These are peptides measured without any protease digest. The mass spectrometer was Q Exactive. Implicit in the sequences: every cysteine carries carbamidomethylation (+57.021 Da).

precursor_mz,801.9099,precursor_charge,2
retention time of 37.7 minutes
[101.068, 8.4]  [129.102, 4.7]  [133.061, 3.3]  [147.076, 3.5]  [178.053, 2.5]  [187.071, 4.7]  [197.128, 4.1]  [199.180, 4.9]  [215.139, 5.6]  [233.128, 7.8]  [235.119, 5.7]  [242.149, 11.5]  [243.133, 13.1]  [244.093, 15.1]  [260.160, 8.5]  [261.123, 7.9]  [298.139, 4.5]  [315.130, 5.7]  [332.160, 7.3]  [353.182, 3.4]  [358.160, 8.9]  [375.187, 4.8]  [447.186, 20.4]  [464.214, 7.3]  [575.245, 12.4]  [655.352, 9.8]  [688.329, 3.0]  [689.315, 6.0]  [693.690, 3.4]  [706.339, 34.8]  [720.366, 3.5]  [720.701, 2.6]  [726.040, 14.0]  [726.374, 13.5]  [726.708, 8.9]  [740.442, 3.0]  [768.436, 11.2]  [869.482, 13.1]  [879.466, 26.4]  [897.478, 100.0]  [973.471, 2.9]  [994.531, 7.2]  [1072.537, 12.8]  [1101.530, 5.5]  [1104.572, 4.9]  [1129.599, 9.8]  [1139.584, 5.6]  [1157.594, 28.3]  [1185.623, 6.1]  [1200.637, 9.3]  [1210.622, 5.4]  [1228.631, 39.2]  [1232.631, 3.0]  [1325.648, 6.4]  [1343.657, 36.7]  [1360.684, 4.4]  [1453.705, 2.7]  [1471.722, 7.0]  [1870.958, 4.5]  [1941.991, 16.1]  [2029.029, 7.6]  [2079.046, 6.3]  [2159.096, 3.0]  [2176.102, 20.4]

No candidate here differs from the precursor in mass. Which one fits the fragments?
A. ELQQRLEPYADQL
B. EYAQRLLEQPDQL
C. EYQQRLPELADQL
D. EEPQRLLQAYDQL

Choose A, ELQQRLEPYADQL. A count of matched b and y ions gives 15 for A, 5 for B, 6 for C and 6 for D.

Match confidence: 99%
Ion assignments: 187.071 -> internal-AD | 215.139 -> a2+ | 233.128 -> internal-PY-CO | 242.149 -> y2-H2O+ | 243.133 -> b2+ | 244.093 -> internal-DQ | 260.160 -> y2+ | 261.123 -> internal-PY | 315.130 -> internal-ADQ | 332.160 -> internal-PYA | 353.182 -> b3-H2O+ | 358.160 -> y3-NH3+ | 375.187 -> y3+ | 447.186 -> internal-PYAD | 575.245 -> internal-PYADQ | 655.352 -> b5+ | 688.329 -> y6-H2O+ | 689.315 -> y6-NH3+ | 706.339 -> y6+ | 740.442 -> a6+ | 768.436 -> b6+ | 869.482 -> a7+ | 879.466 -> b7-H2O+ | 897.478 -> b7+ | 994.531 -> b8+ | 1104.572 -> y9+ | 1129.599 -> a9+ | 1139.584 -> b9-H2O+ | 1157.594 -> b9+ | 1200.637 -> a10+ | 1210.622 -> b10-H2O+ | 1228.631 -> b10+ | 1232.631 -> y10+ | 1325.648 -> b11-H2O+ | 1343.657 -> b11+ | 1360.684 -> y11+ | 1453.705 -> b12-H2O+ | 1471.722 -> b12+